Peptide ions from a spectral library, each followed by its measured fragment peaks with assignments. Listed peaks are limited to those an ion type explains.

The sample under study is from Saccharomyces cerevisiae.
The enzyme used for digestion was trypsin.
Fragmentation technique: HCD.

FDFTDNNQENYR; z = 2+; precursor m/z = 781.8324
peak_mz: 120.081; rel: 999; ann: imm(F)
peak_mz: 136.076; rel: 64; ann: imm(Y)
peak_mz: 175.120; rel: 212; ann: y1
peak_mz: 235.109; rel: 186; ann: a2
peak_mz: 263.105; rel: 319; ann: b2
peak_mz: 278.114; rel: 46; ann: internal NY
peak_mz: 338.184; rel: 110; ann: y2
peak_mz: 452.229; rel: 186; ann: y3
peak_mz: 493.211; rel: 46; ann: b4-H2O
peak_mz: 581.269; rel: 160; ann: y4
peak_mz: 692.305; rel: 77; ann: y5-NH3
peak_mz: 709.328; rel: 123; ann: y5
peak_mz: 823.372; rel: 157; ann: y6
peak_mz: 937.411; rel: 240; ann: y7
peak_mz: 1035.415; rel: 60; ann: y8-NH3
peak_mz: 1052.439; rel: 348; ann: y8
peak_mz: 1153.498; rel: 327; ann: y9
peak_mz: 1300.572; rel: 69; ann: y10
peak_mz: 1415.596; rel: 70; ann: y11
Estimated confidence: confident

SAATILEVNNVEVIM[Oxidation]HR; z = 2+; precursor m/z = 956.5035
peak_mz: 110.071; rel: 196; ann: imm(H)
peak_mz: 159.077; rel: 251; ann: b2
peak_mz: 175.121; rel: 321; ann: y1
peak_mz: 230.115; rel: 186; ann: b3
peak_mz: 313.153; rel: 999; ann: b4-H2O
peak_mz: 331.163; rel: 709; ann: b4
peak_mz: 426.238; rel: 821; ann: b5-H2O
peak_mz: 444.249; rel: 340; ann: b5
peak_mz: 459.211; rel: 164; ann: y3
peak_mz: 539.327; rel: 192; ann: b6-H2O
peak_mz: 572.295; rel: 172; ann: y4
peak_mz: 668.369; rel: 244; ann: b7-H2O
peak_mz: 736.415; rel: 376; ann: y6-CH4SO
peak_mz: 800.410; rel: 503; ann: y6
peak_mz: 1063.573; rel: 535; ann: y9-CH4SO
peak_mz: 1110.527; rel: 210; ann: y9-NH3
peak_mz: 1127.566; rel: 693; ann: y9
peak_mz: 1162.637; rel: 263; ann: y10-CH4SO
peak_mz: 1226.646; rel: 710; ann: y10
peak_mz: 1291.689; rel: 504; ann: y11-CH4SO
peak_mz: 1355.681; rel: 791; ann: y11
peak_mz: 1404.770; rel: 455; ann: y12-CH4SO
peak_mz: 1468.762; rel: 526; ann: y12
Estimated confidence: confident

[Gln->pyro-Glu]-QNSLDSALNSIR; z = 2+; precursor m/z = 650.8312
peak_mz: 175.120; rel: 484; ann: y1
peak_mz: 226.083; rel: 118; ann: b2
peak_mz: 295.104; rel: 168; ann: b3-H2O
peak_mz: 313.114; rel: 418; ann: b3
peak_mz: 358.215; rel: 168; ann: y3-NH3
peak_mz: 375.236; rel: 311; ann: y3
peak_mz: 398.207; rel: 179; ann: a4
peak_mz: 408.192; rel: 161; ann: b4-H2O
peak_mz: 426.203; rel: 145; ann: b4
peak_mz: 489.282; rel: 323; ann: y4
peak_mz: 541.234; rel: 110; ann: b5
peak_mz: 602.366; rel: 428; ann: y5
peak_mz: 628.268; rel: 110; ann: b6
peak_mz: 673.402; rel: 372; ann: y6
peak_mz: 681.293; rel: 119; ann: b7-H2O
peak_mz: 760.433; rel: 818; ann: y7
peak_mz: 875.465; rel: 999; ann: y8
Estimated confidence: confident

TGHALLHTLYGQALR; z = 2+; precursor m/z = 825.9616
peak_mz: 110.072; rel: 309; ann: imm(H)
peak_mz: 175.120; rel: 115; ann: y1
peak_mz: 181.110; rel: 23; ann: internal HA-CO
peak_mz: 195.089; rel: 18; ann: internal GH
peak_mz: 209.104; rel: 104; ann: internal HA
peak_mz: 268.143; rel: 25; ann: a3
peak_mz: 278.126; rel: 45; ann: b3-H2O
peak_mz: 296.137; rel: 413; ann: b3
peak_mz: 322.191; rel: 41; ann: internal HAL
peak_mz: 339.179; rel: 95; ann: a4
peak_mz: 349.162; rel: 23; ann: b4-H2O
peak_mz: 359.244; rel: 22; ann: y3
peak_mz: 367.174; rel: 503; ann: b4
peak_mz: 379.212; rel: 20; ann: internal GHAL
peak_mz: 435.274; rel: 32; ann: internal HALL
peak_mz: 452.263; rel: 141; ann: y8-H2O++
peak_mz: 462.248; rel: 52; ann: b5-H2O
peak_mz: 480.259; rel: 518; ann: b5
peak_mz: 520.789; rel: 21; ann: y9-H2O++
peak_mz: 529.792; rel: 43; ann: y9++
peak_mz: 544.324; rel: 125; ann: y5
peak_mz: 565.348; rel: 90; ann: a6
peak_mz: 575.333; rel: 69; ann: b6-H2O
peak_mz: 593.343; rel: 304; ann: b6
peak_mz: 646.844; rel: 20; ann: b12++
peak_mz: 669.395; rel: 20; ann: y12-H2O++
peak_mz: 678.397; rel: 70; ann: y12++
peak_mz: 682.360; rel: 24; ann: b13++
peak_mz: 702.404; rel: 58; ann: a7
peak_mz: 707.388; rel: 162; ann: y6
peak_mz: 712.390; rel: 20; ann: b7-H2O
peak_mz: 730.399; rel: 106; ann: b7
peak_mz: 737.923; rel: 39; ann: y13-H2O++
peak_mz: 746.926; rel: 148; ann: y13++
peak_mz: 775.433; rel: 31; ann: y14++
peak_mz: 775.936; rel: 39; ann: y14++ 13C
peak_mz: 813.438; rel: 35; ann: b8-H2O
peak_mz: 816.956; rel: 182; ann: prec-H2O++
peak_mz: 820.472; rel: 197; ann: y7
peak_mz: 831.453; rel: 58; ann: b8
peak_mz: 903.510; rel: 20; ann: y8-H2O
peak_mz: 921.518; rel: 479; ann: y8
peak_mz: 926.520; rel: 34; ann: b9-H2O
peak_mz: 944.537; rel: 34; ann: b9
peak_mz: 1040.570; rel: 74; ann: y9-H2O
peak_mz: 1041.559; rel: 82; ann: y9-NH3
peak_mz: 1058.578; rel: 999; ann: y9
peak_mz: 1107.607; rel: 31; ann: b10
peak_mz: 1153.658; rel: 33; ann: y10-H2O
peak_mz: 1154.647; rel: 25; ann: y10-NH3
peak_mz: 1171.662; rel: 587; ann: y10
peak_mz: 1284.748; rel: 361; ann: y11
peak_mz: 1355.786; rel: 237; ann: y12
Estimated confidence: confident

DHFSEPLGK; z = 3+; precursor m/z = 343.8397
peak_mz: 102.055; rel: 630; ann: imm(E)
peak_mz: 110.072; rel: 166; ann: imm(H)
peak_mz: 120.081; rel: 243; ann: imm(F)
peak_mz: 129.103; rel: 546; ann: y1-H2O
peak_mz: 130.087; rel: 251; ann: y1-NH3
peak_mz: 147.113; rel: 422; ann: y1
peak_mz: 183.150; rel: 293; ann: internal PL-CO
peak_mz: 186.125; rel: 180; ann: y2-H2O
peak_mz: 187.109; rel: 77; ann: y2-NH3
peak_mz: 204.135; rel: 951; ann: y2
peak_mz: 207.640; rel: 394; ann: y4++
peak_mz: 211.145; rel: 79; ann: internal PL
peak_mz: 225.098; rel: 113; ann: a2
peak_mz: 235.085; rel: 52; ann: b2-H2O
peak_mz: 253.094; rel: 999; ann: b2
peak_mz: 268.167; rel: 58; ann: internal PLG
peak_mz: 299.618; rel: 53; ann: b5-H2O++
peak_mz: 317.220; rel: 451; ann: y3
peak_mz: 372.168; rel: 29; ann: a3
peak_mz: 382.153; rel: 149; ann: b3-H2O
peak_mz: 400.163; rel: 556; ann: b3
peak_mz: 414.273; rel: 337; ann: y4
peak_mz: 459.202; rel: 30; ann: a4
peak_mz: 469.185; rel: 298; ann: b4-H2O
peak_mz: 487.196; rel: 309; ann: b4
peak_mz: 525.307; rel: 58; ann: y5-H2O
peak_mz: 598.227; rel: 170; ann: b5-H2O
peak_mz: 616.242; rel: 85; ann: b5
Estimated confidence: confident

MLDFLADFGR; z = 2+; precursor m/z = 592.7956
peak_mz: 104.053; rel: 450; ann: imm(M)
peak_mz: 112.088; rel: 18; ann: imm(R-NH3)
peak_mz: 120.081; rel: 164; ann: imm(F)
peak_mz: 158.094; rel: 41; ann: y1-NH3
peak_mz: 175.120; rel: 98; ann: y1
peak_mz: 201.125; rel: 29; ann: internal LD-CO
peak_mz: 215.115; rel: 34; ann: y2-NH3
peak_mz: 217.138; rel: 999; ann: a2
peak_mz: 229.120; rel: 55; ann: internal LD
peak_mz: 232.142; rel: 35; ann: y2
peak_mz: 233.166; rel: 37; ann: internal FL-CO
peak_mz: 235.109; rel: 78; ann: internal DF-CO
peak_mz: 245.133; rel: 169; ann: b2
peak_mz: 261.161; rel: 39; ann: internal FL
peak_mz: 263.104; rel: 88; ann: internal DF
peak_mz: 300.158; rel: 16; ann: internal LAD
peak_mz: 360.160; rel: 302; ann: b3
peak_mz: 362.183; rel: 35; ann: y3-NH3
peak_mz: 376.188; rel: 107; ann: internal LDF
peak_mz: 379.211; rel: 508; ann: y3
peak_mz: 447.226; rel: 26; ann: internal DFLA
peak_mz: 477.210; rel: 23; ann: y4-NH3
peak_mz: 479.237; rel: 40; ann: a4
peak_mz: 494.238; rel: 121; ann: y4
peak_mz: 507.231; rel: 21; ann: b4
peak_mz: 565.276; rel: 437; ann: y5
peak_mz: 678.360; rel: 341; ann: y6
peak_mz: 825.429; rel: 416; ann: y7
peak_mz: 922.440; rel: 25; ann: y8-H2O
peak_mz: 923.447; rel: 26; ann: y8-H2O 13C
peak_mz: 940.457; rel: 761; ann: y8
peak_mz: 1053.544; rel: 152; ann: y9
Estimated confidence: confident